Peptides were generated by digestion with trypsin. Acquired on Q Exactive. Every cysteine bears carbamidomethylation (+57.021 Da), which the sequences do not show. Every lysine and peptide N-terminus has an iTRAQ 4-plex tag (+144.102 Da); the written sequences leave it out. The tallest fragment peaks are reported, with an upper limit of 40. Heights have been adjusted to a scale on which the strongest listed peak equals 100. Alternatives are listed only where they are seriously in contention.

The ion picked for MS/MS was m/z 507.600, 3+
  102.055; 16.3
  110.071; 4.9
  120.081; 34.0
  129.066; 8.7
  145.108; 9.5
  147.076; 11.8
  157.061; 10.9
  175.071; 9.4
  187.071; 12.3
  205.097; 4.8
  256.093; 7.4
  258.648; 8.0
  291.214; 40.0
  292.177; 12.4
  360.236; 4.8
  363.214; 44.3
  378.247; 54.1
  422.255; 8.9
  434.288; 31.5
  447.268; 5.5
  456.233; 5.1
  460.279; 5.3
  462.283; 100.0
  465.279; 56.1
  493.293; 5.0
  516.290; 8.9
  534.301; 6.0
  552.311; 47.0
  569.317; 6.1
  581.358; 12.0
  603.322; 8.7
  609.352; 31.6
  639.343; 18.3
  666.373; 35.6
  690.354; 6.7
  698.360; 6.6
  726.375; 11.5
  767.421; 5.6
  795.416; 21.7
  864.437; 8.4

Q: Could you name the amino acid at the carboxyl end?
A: K = lysine.

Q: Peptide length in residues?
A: Length: 12 residues.

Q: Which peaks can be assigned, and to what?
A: 291.214 [y1 +K], 378.247 [y2 +S], 465.279 [y3 +S], 552.311 [y4 +S], 639.343 [y5 +S], 726.375 [y6 +S], 292.177 [b1 +F], 363.214 [b2 +A], 462.283 [b3 +V], 609.352 [b4 +F], 666.373 [b5 +G], 795.416 [b6 +E], 360.236 [y2-H2O], 447.268 [y3-H2O], 534.301 [y4-H2O], 864.437 [b7-H2O], 434.288 [a3], 581.358 [a4], 767.421 [a6], 147.076 [internal SS-CO], 157.061 [internal SS-H2O], 175.071 [internal SS], 187.071 [internal GE], 205.097 [internal FG], 102.055 [immonium E], 120.081 [immonium F], 145.108 [tag ion]

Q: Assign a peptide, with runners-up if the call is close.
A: FAVFGESSSSSK
Estimated confidence: secure, 99%

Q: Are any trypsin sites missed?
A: No.

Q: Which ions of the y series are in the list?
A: y1, y2, y3, y4, y5 and y6.